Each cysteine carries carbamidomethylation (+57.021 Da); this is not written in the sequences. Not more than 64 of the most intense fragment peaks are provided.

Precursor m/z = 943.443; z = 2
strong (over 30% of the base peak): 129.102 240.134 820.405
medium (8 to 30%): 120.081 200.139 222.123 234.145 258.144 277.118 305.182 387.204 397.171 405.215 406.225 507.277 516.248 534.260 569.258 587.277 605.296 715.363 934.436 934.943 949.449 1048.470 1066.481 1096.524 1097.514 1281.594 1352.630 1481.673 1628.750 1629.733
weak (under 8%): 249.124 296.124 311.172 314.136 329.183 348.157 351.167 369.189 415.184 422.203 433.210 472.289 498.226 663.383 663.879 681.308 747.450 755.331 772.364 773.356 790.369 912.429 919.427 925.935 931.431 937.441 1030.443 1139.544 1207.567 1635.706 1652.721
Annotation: [(234.145, "y2 +KS"), (305.182, "y3 +A"), (406.225, "y4 +T"), (507.277, "y5 +T"), (820.405, "y8 +PSE"), (949.449, "y9 +E"), (1096.524, "y10 +F"), (1281.594, "y12 +GQ"), (1352.630, "y13 +A"), (1481.673, "y14 +E"), (1628.750, "y15 +F"), (258.144, "b2 +EK"), (405.215, "b3 +F"), (534.260, "b4 +E"), (605.296, "b5 +A"), (790.369, "b7 +GQ"), (937.441, "b8 +F"), (1066.481, "b9 +E"), (1652.721, "b15"), (931.431, "y9-H2O"), (240.134, "b2-H2O"), (387.204, "b3-H2O"), (516.248, "b4-H2O"), (587.277, "b5-H2O"), (772.364, "b7-H2O"), (773.356, "b7-NH3"), (919.427, "b8-H2O"), (1048.470, "b9-H2O"), (681.308, "b12-H2O^2"), (1635.706, "b15-NH3"), (934.436, "prec-H2O^2"), (934.943, "prec-NH3^2"), (200.139, "int. AK"), (249.124, "int. FE-CO"), (277.118, "int. FE"), (296.124, "int. EPS-H2O"), (314.136, "int. EPS"), (348.157, "int. FEA"), (415.184, "int. PSET"), (120.081, "immonium F")]
Ranking:
1) EKFEAGQFEPSETTAKS (0.99)
Modifications: none
Chemical formula: C82H124N20O31
Calculated mass: 1884.8741 Da
Share of listed intensity explained: 68%
Source protein: Cytochrome c oxidase assembly factor 6 homolog (COA6, Q5JTJ3)
Position in protein: 109-125
Organism: Homo sapiens
Precursor neutral mass: 1884.871 Da

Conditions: Sample species: Homo sapiens. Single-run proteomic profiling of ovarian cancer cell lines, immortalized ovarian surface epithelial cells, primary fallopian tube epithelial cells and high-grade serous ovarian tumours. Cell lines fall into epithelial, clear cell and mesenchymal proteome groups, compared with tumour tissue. Sample details: material: cell line; strain: PEO1. Fragmentation: HCD.